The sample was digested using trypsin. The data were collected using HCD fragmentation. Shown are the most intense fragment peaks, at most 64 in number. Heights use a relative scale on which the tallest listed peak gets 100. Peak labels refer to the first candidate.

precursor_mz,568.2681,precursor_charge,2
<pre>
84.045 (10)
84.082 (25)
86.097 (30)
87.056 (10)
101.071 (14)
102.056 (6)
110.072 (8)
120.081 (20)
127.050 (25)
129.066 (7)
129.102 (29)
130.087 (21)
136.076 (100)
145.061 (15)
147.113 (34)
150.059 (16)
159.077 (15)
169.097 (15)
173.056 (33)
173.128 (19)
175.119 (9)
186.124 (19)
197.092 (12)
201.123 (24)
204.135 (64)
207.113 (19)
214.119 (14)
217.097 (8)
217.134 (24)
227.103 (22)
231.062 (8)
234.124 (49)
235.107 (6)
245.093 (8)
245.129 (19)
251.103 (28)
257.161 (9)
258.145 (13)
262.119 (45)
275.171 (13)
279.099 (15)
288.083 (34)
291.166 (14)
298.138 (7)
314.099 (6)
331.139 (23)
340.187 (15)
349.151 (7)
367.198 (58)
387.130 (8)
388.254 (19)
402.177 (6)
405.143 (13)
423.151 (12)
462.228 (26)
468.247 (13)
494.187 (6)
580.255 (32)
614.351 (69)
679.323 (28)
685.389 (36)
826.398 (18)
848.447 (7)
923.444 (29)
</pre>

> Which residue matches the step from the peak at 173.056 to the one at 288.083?
The step is 115.027; aspartate (D) has residue mass 115.027 and matches it.

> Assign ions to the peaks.
ion	m/z
y(1)	147.113
y(2)	275.171
y(3)	388.254
y(5)	614.351
y(6)	685.389
y(7)	848.447
b(2)	173.056
b(3)	288.083
y(1)-H2O	129.102
y(1)-NH3	130.087
y(2)-H2O	257.161
y(2)-NH3	258.145
a(2)	145.061
internal-APE	298.138
internal-PEL	340.187
internal-PELQ	468.247
immonium E-H2O	84.045
immonium K-NH3	84.082
immonium L/I	86.097
immonium Q	101.071
immonium E	102.056
immonium Y	136.076

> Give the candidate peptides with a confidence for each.
1. GDDYAPELQK, high

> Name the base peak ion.
m/z 136.076 = immonium Y; the immonium ion of tyrosine.

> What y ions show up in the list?
y1, y2, y3, y5, y6 and y7.

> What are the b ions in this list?
b2 and b3.